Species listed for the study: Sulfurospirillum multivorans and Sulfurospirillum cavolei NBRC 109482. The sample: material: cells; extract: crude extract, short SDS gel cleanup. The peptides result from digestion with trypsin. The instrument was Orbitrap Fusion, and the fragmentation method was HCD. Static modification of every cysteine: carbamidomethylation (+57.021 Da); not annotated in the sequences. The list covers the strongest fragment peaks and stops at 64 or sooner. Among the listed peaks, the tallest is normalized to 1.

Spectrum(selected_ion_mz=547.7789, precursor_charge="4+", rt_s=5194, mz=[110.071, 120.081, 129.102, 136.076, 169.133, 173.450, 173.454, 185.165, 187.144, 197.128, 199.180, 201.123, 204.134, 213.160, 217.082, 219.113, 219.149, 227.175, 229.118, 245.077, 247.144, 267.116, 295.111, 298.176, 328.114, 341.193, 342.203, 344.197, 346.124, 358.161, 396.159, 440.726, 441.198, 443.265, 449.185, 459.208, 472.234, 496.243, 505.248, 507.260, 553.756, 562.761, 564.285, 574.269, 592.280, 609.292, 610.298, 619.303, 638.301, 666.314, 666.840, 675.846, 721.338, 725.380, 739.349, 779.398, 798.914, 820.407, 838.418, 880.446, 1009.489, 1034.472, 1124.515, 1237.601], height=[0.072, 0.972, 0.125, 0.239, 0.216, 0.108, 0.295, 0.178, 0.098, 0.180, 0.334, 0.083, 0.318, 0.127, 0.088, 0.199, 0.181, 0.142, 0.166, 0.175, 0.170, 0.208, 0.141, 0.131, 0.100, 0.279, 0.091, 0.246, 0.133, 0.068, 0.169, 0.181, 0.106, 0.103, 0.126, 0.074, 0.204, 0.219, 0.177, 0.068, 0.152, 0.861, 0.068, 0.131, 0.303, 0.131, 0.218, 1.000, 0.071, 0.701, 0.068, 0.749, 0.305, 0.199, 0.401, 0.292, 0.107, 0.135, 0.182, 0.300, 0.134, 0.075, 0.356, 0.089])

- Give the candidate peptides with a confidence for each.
  YMTPVFVLLDETLGHMHGK [confident, 99%]

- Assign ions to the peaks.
  110.071 immonium H; 120.081 immonium F; 129.102 y1-H2O; 136.076 immonium Y; 169.133 internal-PV-CO; 185.165 internal-VL-CO; 197.128 internal-PV; 199.180 internal-LL-CO; 201.123 internal-LD-CO; 204.134 y2; 213.160 internal-VL; 217.082 internal-DE-CO; 219.149 internal-VF-CO; 227.175 internal-LL; 229.118 internal-LD; 245.077 internal-DE; 247.144 internal-VF; 267.116 a2; 295.111 b2; 298.176 internal-TPV; 328.114 internal-DET-H2O; 341.193 y3; 342.203 internal-LLD; 344.197 internal-PVF; 346.124 internal-DET; 358.161 internal-LDE; 396.159 b3; 440.726 y8^2; 443.265 internal-PVFV; 459.208 internal-LDET; 472.234 y4; 496.243 y9-H2O^2; 505.248 y9^2; 553.756 y10-H2O^2; 562.761 y10^2; 564.285 a5; 574.269 b5-H2O; 592.280 b5; 609.292 y5; 610.298 y11-H2O^2; 619.303 y11^2; 666.314 y6; 666.840 y12-H2O^2; 675.846 y12^2; 721.338 b6-H2O; 725.380 y13^2; 739.349 b6; 779.398 y7; 798.914 y14^2; 820.407 b7-H2O; 838.418 b7; 880.446 y8; 1009.489 y9; 1124.515 y10; 1237.601 y11

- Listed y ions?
  y2, y3, y4, y5, y6, y7, y8, y9, y10, y11, y12, y13 and y14.

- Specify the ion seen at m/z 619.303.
  m/z 619.303 is assigned as y11^2, that is, the last 11 residues (LDETLGHMHGK), charge 2+.

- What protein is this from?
  2-oxoglutarate synthase subunit alpha (CFH80_04515, A0A2D3W9C8, Sulfurospirillum cavolei), residues 161 to 179 (shared; other genes: 1).

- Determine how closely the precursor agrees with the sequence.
  From the calculated m/z, 547.7787, an error of +0.4 ppm follows.